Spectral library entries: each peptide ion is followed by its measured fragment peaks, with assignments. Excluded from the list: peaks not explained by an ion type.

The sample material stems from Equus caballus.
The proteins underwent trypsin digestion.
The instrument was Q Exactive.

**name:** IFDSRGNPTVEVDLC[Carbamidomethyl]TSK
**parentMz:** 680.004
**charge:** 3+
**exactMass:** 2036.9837
102.056,0.14 [Imm-E]
120.081,1.00 [Imm-F]
129.103,0.38 [y1-H2O+]
130.087,0.11 [y1-NH3+]
133.043,0.17 [Imm-C(cam)]
147.113,0.23 [y1+]
171.113,0.18 [int PT-CO]
173.129,0.16 [int TV-CO]
181.098,0.13 [int PT-H2O]
183.113,0.15 [int TV-H2O]
199.108,0.11 [int PT]
201.124,0.31 [int TV]
229.119,0.20 [int VE]
233.165,0.65 [a2+]
234.145,0.27 [y2+]
261.161,0.19 [b2+]
335.193,0.32 [y3+]
344.146,0.09 [int EVD]
415.205,0.12 [int SRGN]
485.742,0.19 [b9-H2O++]
495.224,0.40 [y4+]
608.309,0.35 [y5+]
723.335,0.40 [y6+]
762.388,0.11 [a7+]
790.386,0.53 [b7+]
822.404,0.28 [y7+]
831.909,0.09 [y15++]
889.423,0.08 [y16++]
889.926,0.13 [y16++ iso1]
933.434,0.08 [y8-H2O+]
951.446,0.44 [y8+]
962.959,0.09 [y17++]
970.475,0.17 [b9-H2O+]
988.486,0.12 [b9+]
1050.514,0.27 [y9+]
1216.597,0.09 [b11+]
Match confidence: secure